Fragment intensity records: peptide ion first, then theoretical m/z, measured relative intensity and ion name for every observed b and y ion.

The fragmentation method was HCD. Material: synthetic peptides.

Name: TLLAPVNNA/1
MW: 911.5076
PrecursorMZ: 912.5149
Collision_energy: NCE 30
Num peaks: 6
215.139 22 b2
318.141 21 y3
328.223 25 b3
399.260 11 b4
514.262 100 y5
585.299 17 y6

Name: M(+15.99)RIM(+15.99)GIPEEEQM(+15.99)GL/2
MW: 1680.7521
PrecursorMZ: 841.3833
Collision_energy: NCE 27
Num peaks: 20
189.123 2 y2
304.144 2 b2
336.159 21 y3
417.228 2 b3
464.217 7 y4
545.257 2 b9++
564.263 5 b4
593.260 2 y5
609.778 3 b10++
621.285 2 b5
673.808 7 b11++
722.303 2 y6
734.369 100 b6
747.325 14 b12++
775.836 3 b13++
948.398 48 y8
960.464 7 b8
1089.507 8 b9
1218.549 11 b10
1346.608 10 b11

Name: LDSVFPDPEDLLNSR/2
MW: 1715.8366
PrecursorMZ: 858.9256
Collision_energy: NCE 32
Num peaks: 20
175.119 2 y1
229.118 13 b2
262.151 3 y2
316.150 21 b3
376.194 10 y3
415.219 6 b4
472.246 14 y8++
489.278 5 y4
529.759 2 y9++
562.287 2 b5
578.286 11 y10++
602.362 16 y5
651.820 20 y11++
717.389 7 y6
846.432 2 y7
943.484 100 y8
1058.511 9 y9
1155.564 96 y10
1302.632 23 y11
1401.701 1 y12

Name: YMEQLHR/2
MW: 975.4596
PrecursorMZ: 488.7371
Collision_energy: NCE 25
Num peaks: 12
175.119 21 y1
295.111 23 b2
312.178 17 y2
341.685 11 y5++
407.205 29 y6++
424.154 6 b3
425.262 15 y3
552.212 5 b4
553.320 25 y4
682.363 100 y5
802.355 5 b6
813.404 23 y6

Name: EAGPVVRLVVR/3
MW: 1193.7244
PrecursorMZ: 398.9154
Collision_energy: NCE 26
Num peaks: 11
175.119 4 y1
201.087 2 b2
274.187 4 y2
321.724 13 y5++
371.258 59 y6++
373.256 3 y3
420.793 66 y7++
469.319 40 y8++
486.340 4 y4
497.830 100 y9++
533.348 15 y10++

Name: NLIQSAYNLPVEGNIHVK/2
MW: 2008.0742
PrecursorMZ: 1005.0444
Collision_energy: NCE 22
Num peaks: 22
228.134 15 b2
341.218 24 b3
383.240 12 y3
469.277 9 b4
556.309 3 b5
627.346 9 b6
667.389 9 y6
790.409 15 b7
796.431 9 y7
834.939 21 y15++
891.481 26 y16++
904.452 12 b8
931.992 9 b17++
948.023 6 y17++
992.552 100 y9
1017.536 44 b9
1105.636 24 y10
1219.679 24 y11
1382.743 38 y12
1453.780 15 y13
1540.812 26 y14
1668.870 12 y15

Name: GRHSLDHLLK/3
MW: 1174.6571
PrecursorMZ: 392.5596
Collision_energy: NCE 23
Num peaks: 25
147.113 33 y1
176.098 6 b3++
214.130 4 b2
219.614 10 b4++
255.674 16 y4++
260.197 12 y2
276.156 7 b5++
313.187 5 y5++
333.670 27 b6++
351.189 14 b3
369.729 3 y6++
373.281 9 y3
402.199 100 b7++
413.245 12 y7++
438.221 14 b4
458.741 83 b8++
481.775 3 y8++
510.340 14 y4
515.283 33 b9++
551.305 4 b5
625.367 22 y5
666.332 17 b6
738.451 4 y6
803.391 9 b7
825.483 2 y7

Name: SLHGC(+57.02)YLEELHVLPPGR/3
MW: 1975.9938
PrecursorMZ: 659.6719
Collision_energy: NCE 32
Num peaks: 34
175.119 6 y1
201.123 4 b2
329.193 6 y3
338.182 26 b3
388.232 28 y7++
395.204 5 b4
416.195 1 b7++
426.246 100 y4
444.774 8 y8++
480.716 2 b8++
509.296 3 y9++
539.330 73 y5
545.237 5 b9++
555.234 4 b5
573.817 2 y10++
630.359 3 y11++
638.398 58 y6
670.309 31 b11++
711.891 5 y12++
718.298 5 b6
719.843 13 b12++
775.457 23 y7
791.906 7 y13++
820.417 28 y14++
831.382 5 b7
888.541 5 y8
888.946 10 y15++
960.424 9 b8
1017.584 6 y9
1089.467 20 b9
1146.627 5 y10
1202.551 22 b10
1259.711 2 y11
1422.774 1 y12

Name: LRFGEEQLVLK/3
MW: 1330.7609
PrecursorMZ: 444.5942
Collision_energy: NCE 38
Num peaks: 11
147.113 100 y1
260.197 96 y2
270.192 37 b2
359.265 28 y3
417.261 4 b3
472.349 27 y4
474.282 39 b4
600.408 5 y5
603.325 73 b5
732.367 36 b6
860.426 21 b7

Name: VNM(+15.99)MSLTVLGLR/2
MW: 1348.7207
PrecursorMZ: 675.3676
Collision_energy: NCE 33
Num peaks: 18
175.119 13 y1
214.119 32 b2
288.203 3 y2
345.224 27 y3
361.154 37 b3
458.309 28 y4
492.194 2 b4
557.377 22 y5
568.812 4 y10++
579.227 2 b5
625.833 6 y11++
658.425 55 y6
771.509 41 y7
793.358 2 b7
858.541 100 y8
989.581 66 y9
1136.617 14 y10
1250.660 2 y11

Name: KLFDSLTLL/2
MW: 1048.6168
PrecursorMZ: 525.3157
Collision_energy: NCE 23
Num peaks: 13
132.102 61 y1
242.186 2 b2
245.186 47 y2
346.234 6 y3
389.255 3 b3
403.226 13 b7++
459.318 1 y4
459.768 4 b8++
504.282 4 b4
591.314 3 b5
704.398 22 b6
805.445 100 b7
918.529 97 b8

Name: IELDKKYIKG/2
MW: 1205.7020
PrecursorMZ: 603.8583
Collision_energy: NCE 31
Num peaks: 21
204.134 63 y2
243.134 100 b2
317.218 9 y3
356.218 6 b3
368.739 7 y6++
426.253 4 y7++
471.245 11 b4
480.282 10 y4
482.795 79 y8++
502.295 3 b8++
547.316 60 y9++
566.342 95 b9++
599.340 4 b5
608.377 13 y5
727.435 7 b6
736.472 24 y6
851.499 30 y7
890.498 29 b7
964.583 54 y8
1003.582 42 b8
1093.625 15 y9

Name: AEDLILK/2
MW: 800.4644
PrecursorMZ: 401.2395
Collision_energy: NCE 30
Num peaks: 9
147.113 38 y1
201.087 54 b2
260.197 88 y2
316.114 24 b3
373.281 27 y3
429.198 7 b4
486.365 24 y4
601.392 100 y5
730.435 43 y6